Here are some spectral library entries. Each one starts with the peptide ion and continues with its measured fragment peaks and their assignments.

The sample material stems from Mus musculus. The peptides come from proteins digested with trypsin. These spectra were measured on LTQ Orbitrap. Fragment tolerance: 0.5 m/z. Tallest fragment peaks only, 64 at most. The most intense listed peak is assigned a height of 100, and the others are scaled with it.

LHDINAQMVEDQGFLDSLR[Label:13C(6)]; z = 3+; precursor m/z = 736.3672
381.33 48 = y3
398.46 15
462.75 19
466.13 18
478.33 16 = y4-H2O
496.37 59 = y4
513.05 26
568.04 16
576.47 15 = b10^2+
577.12 21
601.34 14
606.57 82
609.46 58 = y5
610.36 15 = y5 13C
624.30 15
633.69 28
640.28 12
689.10 78
690.02 23
698.08 45 = b12^2+
708.99 30
715.37 19
718.18 52
720.53 21
725.07 17
726.69 14 = b13^2+
727.32 13
728.35 14
756.53 30 = y6
764.22 12
783.27 24
790.92 28 = b14-H2O^2+
791.79 64
792.58 34
793.44 22
795.50 13 = y7-H2O
800.29 35 = b14^2+
807.76 13
813.46 91 = y7
814.51 47 = y7 13C
838.88 15
842.81 14
847.79 46
856.82 100 = b15^2+
857.69 15
914.32 78 = b16^2+
916.52 16
923.67 31
941.52 24 = y8
950.23 16
958.27 38
978.94 14 = y17^2+
992.06 12
1005.57 15
1006.58 24
1014.60 32
1056.69 22 = y9
1074.47 61
1075.40 30
1153.00 13
1168.76 21
1185.51 33
1186.52 35
1246.33 16
Assignment confidence: confident, 99%

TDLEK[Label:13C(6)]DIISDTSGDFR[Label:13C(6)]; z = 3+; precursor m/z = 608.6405
284.29 5
328.35 32 = y2
343.17 7
397.39 5
401.08 8
436.86 25 = y8-H2O^2+
453.82 5
456.15 5
459.50 8
467.86 7 = b8^2+
494.06 6
500.27 46 = y4
502.16 7
503.40 7
509.12 8
522.95 6
536.47 9
542.04 5
544.55 6
559.81 5
564.67 5
568.86 7 = b10^2+
572.41 5
587.38 36 = y5
590.22 18
591.22 12
596.76 100
599.31 38
600.03 10
617.58 7
619.46 8 = b11^2+
631.29 5
647.58 5
649.01 6
653.90 18 = b12-H2O^2+
662.78 27 = b12^2+
674.27 7
682.59 6
683.47 7 = y12^2+
688.48 17 = y6
701.86 5
716.58 9
718.18 5
723.63 5
739.13 16 = y13-H2O^2+
739.88 26
748.73 8
775.58 6
795.45 15 = y14-H2O^2+
797.33 7
802.63 10
803.46 11 = y7
804.56 12 = y14^2+ or b7-NH3
815.66 15
821.48 21 = b7
854.15 8
872.53 18
873.60 6
878.32 5
888.62 5
890.53 11 = y8
934.47 27 = b8
1003.68 5
1021.65 9 = b9
Assignment confidence: confident, 99%

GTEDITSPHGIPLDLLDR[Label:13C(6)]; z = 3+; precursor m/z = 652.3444
358.27 6
403.33 3 = b4
409.15 4 = y3
415.36 4
424.28 19 = y7^2+
424.96 3
487.21 3
488.16 5
498.25 10 = b10^2+ or b5-H2O
505.23 4
516.28 19 = b5
517.16 4 = b5 13C
522.58 4
546.24 12
554.70 4
555.42 7
577.97 14 = y10^2+
580.68 4
581.81 7
591.68 3
593.30 5
594.11 6
599.33 8 = b6-H2O
600.22 8
611.84 4
612.57 3
617.32 16 = b6
621.16 5
626.12 7
626.83 14 = y11^2+
628.08 4
630.75 4
631.88 20
634.63 14
635.49 3
637.46 5 = y5
640.66 15
643.21 8
644.08 18
669.98 25 = y12^2+
670.71 20
686.44 4 = b7-H2O
702.48 4
704.40 4 = b7
711.40 6
720.77 100 = y13^2+
721.69 5
763.40 3
774.42 4
776.90 4
777.55 10
778.15 3
834.89 52 = y15^2+
835.61 5
847.73 29 = y7
848.93 4 = y7 13C
890.46 6
898.99 15 = y16^2+
899.69 27
905.97 4
913.57 4
1090.82 4
1108.66 6 = b11
1109.69 6 = b11 13C
Assignment confidence: confident, 99%

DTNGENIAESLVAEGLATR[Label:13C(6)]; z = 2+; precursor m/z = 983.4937
353.33 10 = y3
522.79 4
523.45 42 = y5
559.27 4
652.47 30 = y6
692.36 4
705.54 7 = y7-H2O
723.53 100 = y7
726.33 6 = b7-H2O
727.42 8 = b7-NH3
744.28 21 = b7
775.25 4
815.32 15 = b8
822.55 40 = y8
824.49 5
909.68 4
919.51 19
926.29 5
927.44 10 = b9-NH3
935.64 22 = y9
939.58 6
940.61 77
942.46 5
944.46 10 = b9
950.85 6
962.34 16
965.69 48
966.59 92
967.32 5
971.63 6
1013.56 9 = b10-H2O
1022.52 27 = y10
1023.72 4
1031.62 4 = b10
1126.52 14 = b11-H2O
1127.56 8
1134.65 4 = y11-NH3
1144.70 14 = b11
1151.73 20 = y11
1186.71 4
1208.23 6
1222.15 4
1222.82 69 = y12
1223.87 7 = y12 13C
1225.58 21 = b12-H2O
1226.68 11
1243.51 39 = b12
1244.60 5 = b12 13C
1296.66 11 = b13-H2O
1314.53 22 = b13
1335.80 4 = y13
1407.70 4
1408.49 8
1425.59 14 = b14-H2O
1426.69 9
1443.74 32 = b14
1444.82 5 = b14 13C
1449.84 12 = y14
1500.87 9 = b15
1595.91 10 = b16-H2O
1596.71 5
1613.77 24 = b16
1635.92 4 = y16
1685.05 10 = b17
Assignment confidence: confident, 99%

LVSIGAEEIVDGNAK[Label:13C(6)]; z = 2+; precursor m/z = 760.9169
288.27 13
313.20 7
395.36 32 = y4
452.11 9
509.37 23
510.49 46 = y5
543.33 12
553.31 8
560.67 8
592.46 7 = y6-NH3
608.31 12
609.51 35 = y6
611.57 8 = y12^2+
627.80 14
652.19 12
654.73 66 = y13^2+
660.38 10
663.11 10
682.30 15
684.86 8
700.29 8
704.41 9 = y7-H2O or y14^2+
715.60 7
717.62 28
722.39 28 = y7
722.99 7
739.08 9
742.34 26
743.38 64
751.82 81 = precursor-H2O^2+
781.36 23 = b8-H2O
795.35 12
799.48 25 = b8
833.34 7
849.60 9
850.47 8
851.58 35 = y8
887.23 7
894.52 20 = b9-H2O
900.54 9
912.51 31 = b9
914.18 7
915.21 11
936.22 8
976.63 15
977.62 11
978.78 12
979.64 10
980.66 26 = y9
983.15 10
983.76 23
993.53 19 = b10-H2O
1009.42 9
1011.63 21 = b10
1033.88 8
1050.98 13
1051.79 29 = y10
1107.75 27
1108.65 100 = y11
1126.66 26 = b11
1146.63 7
1221.76 23 = y12
1308.67 19 = y13
1368.48 9
Assignment confidence: confident, 99%